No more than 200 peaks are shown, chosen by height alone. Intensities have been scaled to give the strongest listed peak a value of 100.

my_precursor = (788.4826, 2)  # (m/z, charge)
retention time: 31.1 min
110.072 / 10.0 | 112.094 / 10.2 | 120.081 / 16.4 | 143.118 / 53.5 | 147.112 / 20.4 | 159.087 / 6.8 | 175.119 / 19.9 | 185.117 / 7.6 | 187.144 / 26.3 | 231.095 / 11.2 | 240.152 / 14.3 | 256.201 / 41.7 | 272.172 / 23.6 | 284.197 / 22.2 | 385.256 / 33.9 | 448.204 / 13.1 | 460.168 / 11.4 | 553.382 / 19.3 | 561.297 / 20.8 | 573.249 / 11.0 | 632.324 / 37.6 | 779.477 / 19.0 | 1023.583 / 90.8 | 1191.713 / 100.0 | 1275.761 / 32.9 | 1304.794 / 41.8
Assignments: {"143.118": "a1", "175.119": "y1", "256.201": "a2", "272.172": "y2", "284.197": "b2", "385.256": "y3", "553.382": "b4", "779.477": "b6", "1023.583": "y9", "1191.713": "b10", "1304.794": "b11"}
Possible identities:
1) [Carbamidomethyl]-LLLRPEVLAEIPR (0.65)
Precursor neutral mass: 1574.951 Da

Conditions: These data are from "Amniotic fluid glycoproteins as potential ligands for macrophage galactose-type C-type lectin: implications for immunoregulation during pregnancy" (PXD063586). Organism(s): Homo sapiens. Sample details: material: amniotic fluid. The protein sample was treated with trypsin for digestion. MS/MS acquired on Orbitrap Exploris 480.